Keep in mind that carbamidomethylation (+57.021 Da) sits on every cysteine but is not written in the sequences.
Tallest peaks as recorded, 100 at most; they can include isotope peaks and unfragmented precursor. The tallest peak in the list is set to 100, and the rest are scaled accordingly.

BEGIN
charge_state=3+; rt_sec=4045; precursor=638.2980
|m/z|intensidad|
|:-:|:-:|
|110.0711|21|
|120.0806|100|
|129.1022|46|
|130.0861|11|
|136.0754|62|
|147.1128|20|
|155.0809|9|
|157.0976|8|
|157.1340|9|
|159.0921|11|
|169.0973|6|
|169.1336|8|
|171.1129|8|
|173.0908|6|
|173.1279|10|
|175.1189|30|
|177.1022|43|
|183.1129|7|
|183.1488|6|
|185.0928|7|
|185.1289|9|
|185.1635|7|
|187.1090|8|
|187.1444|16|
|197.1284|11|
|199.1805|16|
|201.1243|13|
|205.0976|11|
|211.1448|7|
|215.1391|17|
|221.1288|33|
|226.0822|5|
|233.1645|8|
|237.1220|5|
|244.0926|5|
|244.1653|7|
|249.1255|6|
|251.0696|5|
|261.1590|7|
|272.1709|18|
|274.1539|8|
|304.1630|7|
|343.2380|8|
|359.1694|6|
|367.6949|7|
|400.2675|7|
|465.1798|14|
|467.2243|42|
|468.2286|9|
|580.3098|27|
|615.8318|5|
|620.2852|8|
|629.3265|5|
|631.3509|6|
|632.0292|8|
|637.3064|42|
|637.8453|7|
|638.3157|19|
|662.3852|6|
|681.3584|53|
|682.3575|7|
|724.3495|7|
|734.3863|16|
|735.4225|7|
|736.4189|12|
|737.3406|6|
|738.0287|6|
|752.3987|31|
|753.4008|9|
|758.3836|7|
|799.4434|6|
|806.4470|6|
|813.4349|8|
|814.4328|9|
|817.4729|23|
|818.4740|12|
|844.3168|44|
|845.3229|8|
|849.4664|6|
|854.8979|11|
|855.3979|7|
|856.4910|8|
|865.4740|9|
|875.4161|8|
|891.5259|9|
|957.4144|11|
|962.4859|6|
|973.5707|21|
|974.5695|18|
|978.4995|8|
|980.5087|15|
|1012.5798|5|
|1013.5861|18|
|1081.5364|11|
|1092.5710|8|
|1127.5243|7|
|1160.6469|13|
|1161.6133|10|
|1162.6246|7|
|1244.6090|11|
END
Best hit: GFPGYM[Oxidation]YTDLATIYER - 99%
Modified residues: oxidation on M6
Theoretical neutral mass: 1911.8713 Da
Precursor mass error: +0.5 ppm
Intensity explained: 40%
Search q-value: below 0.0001
Measured neutral mass: 1911.872 Da
Order taken from the database: G1-F2, P3-G4, Y5-M6
Interpreted peaks: 120.0806 -> F immonium | 136.0754 -> Y immonium | 681.3584 -> y5 | 177.1022 -> a2 | 467.2243 -> y3 | 752.3987 -> y6 | 175.1189 -> y1 | 580.3098 -> y4 | 734.3863 -> y6-18 | 980.5087 -> y8 | 465.1798 -> internal-PGYM[Oxidation] | 854.8979 -> y14^2 | 205.0976 -> b2 | 1244.6090 -> y10 | 1081.5364 -> y9 | 468.2286 -> y3+i | 865.4740 -> y7 | 753.4008 -> y6+i | 274.1539 -> a3 | 304.1630 -> y2 | 367.6949 -> y6-18^2 | 855.3979 -> y14^2+i | 682.3575 -> y5+i | 359.1694 -> b4 | 962.4859 -> y8-18

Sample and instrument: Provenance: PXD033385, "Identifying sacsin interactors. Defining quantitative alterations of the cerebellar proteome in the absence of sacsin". Organisms in this study: Homo sapiens and Mus musculus. The peptides result from digestion with trypsin. Tandem mass spectra were obtained by HCD.